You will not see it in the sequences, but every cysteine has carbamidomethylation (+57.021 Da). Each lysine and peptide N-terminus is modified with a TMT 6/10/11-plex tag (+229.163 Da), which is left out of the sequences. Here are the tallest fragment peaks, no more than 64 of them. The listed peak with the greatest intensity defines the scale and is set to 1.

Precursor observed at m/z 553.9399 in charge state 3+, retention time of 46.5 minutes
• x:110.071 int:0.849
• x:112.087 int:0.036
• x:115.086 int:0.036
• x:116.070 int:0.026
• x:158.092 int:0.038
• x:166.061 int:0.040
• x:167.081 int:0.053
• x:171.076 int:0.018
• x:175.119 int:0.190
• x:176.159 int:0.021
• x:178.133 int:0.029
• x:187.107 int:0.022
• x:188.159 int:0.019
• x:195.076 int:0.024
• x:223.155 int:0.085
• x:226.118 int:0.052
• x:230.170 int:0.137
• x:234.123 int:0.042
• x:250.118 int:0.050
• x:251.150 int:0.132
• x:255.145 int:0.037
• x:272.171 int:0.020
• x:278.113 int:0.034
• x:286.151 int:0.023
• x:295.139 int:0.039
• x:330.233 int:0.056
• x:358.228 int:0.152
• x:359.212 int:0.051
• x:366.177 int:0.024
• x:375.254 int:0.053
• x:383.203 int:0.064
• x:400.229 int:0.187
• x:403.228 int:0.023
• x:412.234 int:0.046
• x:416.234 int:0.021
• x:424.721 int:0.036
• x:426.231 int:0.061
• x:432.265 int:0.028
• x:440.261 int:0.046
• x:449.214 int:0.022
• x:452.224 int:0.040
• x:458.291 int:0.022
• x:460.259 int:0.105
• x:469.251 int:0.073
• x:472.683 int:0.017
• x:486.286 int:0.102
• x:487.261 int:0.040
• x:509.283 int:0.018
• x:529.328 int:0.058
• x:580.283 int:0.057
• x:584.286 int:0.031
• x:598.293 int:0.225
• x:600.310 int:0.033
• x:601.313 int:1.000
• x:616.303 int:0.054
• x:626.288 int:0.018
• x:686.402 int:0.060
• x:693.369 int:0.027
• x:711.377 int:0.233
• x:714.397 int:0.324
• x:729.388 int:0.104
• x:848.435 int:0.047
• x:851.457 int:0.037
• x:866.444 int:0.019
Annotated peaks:
ion	m/z
y1 +R	175.12
y3 +PQ	400.23
b1 +Q	358.23
b2 +Q	486.29
b3 +D	601.31
b4 +L	714.40
b5 +H	851.46
b5(2+)	426.23
y1-NH3	158.09
y2-NH3	286.15
y3-NH3	383.20
y4-H3PO4	469.25
y5-H3PO4	598.29
y6-H3PO4	711.38
y7-H3PO4	848.44
y7-H3PO4(2+)	424.72
b3-NH3	584.29
a1	330.23
a2	458.29
a4	686.40
int LH-CO	223.16
int PQ	226.12
int LH	251.15
int DLH	366.18
immonium H	110.07
immonium R-NH3	112.09
cleaved tag	230.17
Suggested sequence: QQDLHLES(ph)PQR - 0.99
PTMs: phosphorylation on S8; Formula: C64[13C]4H112N20[15N]O25P; Precursor mass error: -0.1 ppm; Protein match: Coiled-coil domain-containing protein 86 (CCDC86, Q9H6F5); Stretches of unproven order: L6-S8, P9-Q10

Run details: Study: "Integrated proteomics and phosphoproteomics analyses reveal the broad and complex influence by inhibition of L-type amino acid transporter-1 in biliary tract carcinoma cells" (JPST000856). The sample material stems from Homo sapiens. Sample details: strain: KKU-100; material: biliary tract cancer cells; extract: IMAC phosphopeptide enrichment. Protein digestion was performed with trypsin. The mass spectrometer used for acquisition was Q Exactive.